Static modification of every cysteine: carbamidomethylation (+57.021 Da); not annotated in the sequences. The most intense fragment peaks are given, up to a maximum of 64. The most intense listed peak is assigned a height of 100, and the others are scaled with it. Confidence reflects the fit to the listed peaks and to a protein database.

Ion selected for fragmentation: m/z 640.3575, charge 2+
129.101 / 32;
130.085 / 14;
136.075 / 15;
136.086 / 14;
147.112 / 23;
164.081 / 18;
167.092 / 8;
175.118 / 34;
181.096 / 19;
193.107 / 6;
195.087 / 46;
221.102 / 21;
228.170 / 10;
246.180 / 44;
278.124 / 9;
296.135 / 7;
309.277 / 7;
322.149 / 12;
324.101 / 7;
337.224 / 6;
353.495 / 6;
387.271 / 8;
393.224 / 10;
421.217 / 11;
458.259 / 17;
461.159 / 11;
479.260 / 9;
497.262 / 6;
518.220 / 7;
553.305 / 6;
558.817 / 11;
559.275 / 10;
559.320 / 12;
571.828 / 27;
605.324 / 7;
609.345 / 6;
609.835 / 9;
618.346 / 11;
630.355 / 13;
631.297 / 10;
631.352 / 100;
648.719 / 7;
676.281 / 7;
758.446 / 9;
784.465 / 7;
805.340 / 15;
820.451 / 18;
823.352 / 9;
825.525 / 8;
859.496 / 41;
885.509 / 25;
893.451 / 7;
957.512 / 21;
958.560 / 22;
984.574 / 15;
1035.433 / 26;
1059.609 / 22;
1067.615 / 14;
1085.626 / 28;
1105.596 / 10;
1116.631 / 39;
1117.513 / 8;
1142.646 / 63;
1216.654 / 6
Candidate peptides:
  [+26.0157]-HGTVTKNEVIR (confidence 40%)
  another sequence or form (confidence 60%)
Neutral mass: 1278.700 Da
Assigned peaks: y1 (175.12), y3 (387.27), y5 (630.36), y6 (758.45), y7 (859.50), y8 (958.56), y9 (1059.61), y10 (1116.63), y10^2 (558.82), b1 (164.08), b2 (221.10), b3 (322.15), b4 (421.22), b8 (893.45), b10 (1105.60), b10^2 (553.31), a1 (136.09), a2 (193.11), a4 (393.22), prec-H2O^2 (631.35), y10^2 iso1 (559.32)

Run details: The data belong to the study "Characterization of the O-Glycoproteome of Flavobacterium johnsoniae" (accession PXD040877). Organism of origin: Flavobacterium johnsoniae UW101. Experimental condition: strain: UW101; extract: SDS-PAGE gel bands, trypsin digest. The protein sample was treated with trypsin for digestion. MS used: Orbitrap Fusion Lumos.